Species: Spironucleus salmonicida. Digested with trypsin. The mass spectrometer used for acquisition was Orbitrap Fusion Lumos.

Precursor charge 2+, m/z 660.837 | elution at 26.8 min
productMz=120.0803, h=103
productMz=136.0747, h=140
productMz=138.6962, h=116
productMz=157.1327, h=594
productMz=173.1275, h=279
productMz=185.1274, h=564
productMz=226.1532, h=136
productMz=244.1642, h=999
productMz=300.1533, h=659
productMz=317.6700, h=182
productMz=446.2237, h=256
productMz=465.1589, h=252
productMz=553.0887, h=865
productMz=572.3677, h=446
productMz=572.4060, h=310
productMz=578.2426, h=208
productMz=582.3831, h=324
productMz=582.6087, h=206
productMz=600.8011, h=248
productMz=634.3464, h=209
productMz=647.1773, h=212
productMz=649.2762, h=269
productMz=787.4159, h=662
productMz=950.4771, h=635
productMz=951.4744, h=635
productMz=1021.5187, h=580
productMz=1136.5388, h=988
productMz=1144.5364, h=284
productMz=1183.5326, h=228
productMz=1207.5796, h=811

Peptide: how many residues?
Number of residues: 12.

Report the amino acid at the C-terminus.
Lysine, written K.

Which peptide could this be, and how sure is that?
{"IADAYDIISDPK": "99%"}

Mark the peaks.
136.0747 = imm. Y; 157.1327 = a2; 185.1274 = b2; 226.1532 = y2-H2O; 244.1642 = y2; 300.1533 = b3; 446.2237 = y4; 465.1589 = int(DAYD); 649.2762 = b6; 787.4159 = y7; 950.4771 = y8; 951.4744 = y8 iso1; 1021.5187 = y9; 1136.5388 = y10; 1207.5796 = y11

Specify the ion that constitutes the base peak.
m/z 244.1642, ion y2, the last 2 residues (PK), charge 1+.